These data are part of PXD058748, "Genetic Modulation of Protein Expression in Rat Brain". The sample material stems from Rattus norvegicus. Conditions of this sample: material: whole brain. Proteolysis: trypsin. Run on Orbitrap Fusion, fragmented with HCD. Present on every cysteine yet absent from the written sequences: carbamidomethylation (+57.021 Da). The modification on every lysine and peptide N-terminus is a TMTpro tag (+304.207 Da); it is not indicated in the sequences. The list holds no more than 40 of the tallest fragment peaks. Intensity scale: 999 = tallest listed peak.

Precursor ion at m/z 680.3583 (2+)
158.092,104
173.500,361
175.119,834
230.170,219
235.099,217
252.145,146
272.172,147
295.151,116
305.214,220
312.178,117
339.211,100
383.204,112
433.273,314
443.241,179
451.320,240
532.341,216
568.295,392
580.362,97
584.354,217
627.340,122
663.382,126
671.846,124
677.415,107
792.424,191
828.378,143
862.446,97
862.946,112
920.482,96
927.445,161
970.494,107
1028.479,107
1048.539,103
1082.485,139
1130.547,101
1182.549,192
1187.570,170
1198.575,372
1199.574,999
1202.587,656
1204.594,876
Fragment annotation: y1 +R = 175.12; y2 +H = 312.18; y4 +QQ = 568.30; y6 +ME = 828.38; y7 +V = 927.45; b1 +Q = 433.27; b2 +V = 532.34; b3 +M = 663.38; b4 +E = 792.42; b5 +Q = 920.48; b6 +Q = 1048.54; y1-NH3 = 158.09; y2-NH3 = 295.15; precursor-NH3^2 = 671.85; cleaved tag = 305.21
Candidate: QVMEQQHR
Probability correct: 99%
Close rivals: none close
Mods: only the fixed ones | Calculated mass: 1358.7050 Da | Matched intensity: 34% | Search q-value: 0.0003 | Precursor neutral mass: 1358.702 Da